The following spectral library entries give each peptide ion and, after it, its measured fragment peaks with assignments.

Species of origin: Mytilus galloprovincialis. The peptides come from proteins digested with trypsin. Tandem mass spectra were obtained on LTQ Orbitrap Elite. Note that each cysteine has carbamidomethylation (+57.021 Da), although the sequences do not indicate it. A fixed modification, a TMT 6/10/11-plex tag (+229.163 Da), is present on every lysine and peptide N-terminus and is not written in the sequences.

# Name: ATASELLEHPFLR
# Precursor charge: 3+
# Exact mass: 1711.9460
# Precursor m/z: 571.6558
102.0530,6
110.0713,67 (imm(H))
120.0804,3 (imm(F))
158.0919,3 (y1-NH3)
175.1190,17 (y1)
199.0714,3
215.1391,3
217.1335,6 (internal-PF-CO)
221.1024,3
230.1706,11 (whole tag)
235.1181,3 (internal-HP)
245.1289,9 (internal-PF)
251.2481,15
253.2417,10
257.2551,15
261.1590,2 (internal-FL)
261.2681,16
267.1092,7 (internal-EH)
271.1754,5 (y2-NH3)
288.2021,4 (y2)
301.2070,3 (b1)
301.8595,3
364.1774,3
380.1917,4 (internal-LEH)
402.2559,11 (b2)
404.0511,2
418.2437,4 (y3-NH3)
435.2701,7 (y3)
451.3937,2
473.2925,17 (b3)
515.2990,17 (y4-NH3)
532.3245,89 (y4)
542.3139,13 (b4-H2O)
560.3244,27 (b4)
617.2591,2
634.3456,2
651.3743,4
661.3718,30 (a5)
669.3834,32 (y5)
671.3524,7 (b5-H2O)
679.3425,2
679.9819,3
689.3669,100 (b5)
751.7880,3
766.4367,2
770.0706,3
774.4632,8
780.4136,6 (y6-H2O)
786.6072,2
798.4238,26 (y6)
802.4512,52 (b6)
845.2747,4
881.7261,3
887.5345,3 (a7)
911.5056,18 (y7)
915.5334,15 (b7)
1024.5909,7 (y8)
1044.5704,9 (b8)
1153.0861,3
1175.6772,3
1240.6576,3 (y10)
1266.4979,3
1474.7856,3
1643.2690,4
Est. probability: 99%

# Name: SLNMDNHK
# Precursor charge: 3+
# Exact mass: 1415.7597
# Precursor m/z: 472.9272
102.0541,10
104.0527,13 (imm(M))
110.0713,100 (imm(H))
136.0753,4
159.0912,7
173.1282,4
175.1186,9
175.1556,4
190.0606,5
201.1226,4
230.1701,62 (whole tag)
235.0827,4
248.1807,5
251.2476,84
253.2417,72
253.2534,5
257.2552,78
261.2686,94
272.1348,6
289.2081,5 (a1)
317.2014,29 (b1)
330.2692,5
343.2550,3
374.2232,24
376.2750,79 (y1)
386.2603,9
402.2908,13 (a2)
430.2870,20 (b2)
432.9347,4
447.3129,4
475.2406,10
483.2874,9
511.2824,24
513.3351,18 (y2)
516.3332,14 (a3)
544.3291,68 (b3)
570.3432,8
574.3076,5
610.3485,4 (y3-NH3)
627.3752,7 (y3)
640.3209,5
647.3718,5 (a4)
675.3636,18 (b4)
676.3566,13
718.4055,6
725.3759,7 (y4-NH3)
742.3998,8 (y4)
752.6088,4
774.4177,4
775.4249,9
790.3970,61 (b5)
807.4203,6
859.4180,7
876.4427,5 (a6)
883.3823,3
893.2713,4
896.4468,3
904.4412,14 (b6)
905.4306,7
947.7547,4
992.6381,4
1319.2734,4
1396.3921,4
1397.0322,5
Est. probability: 99%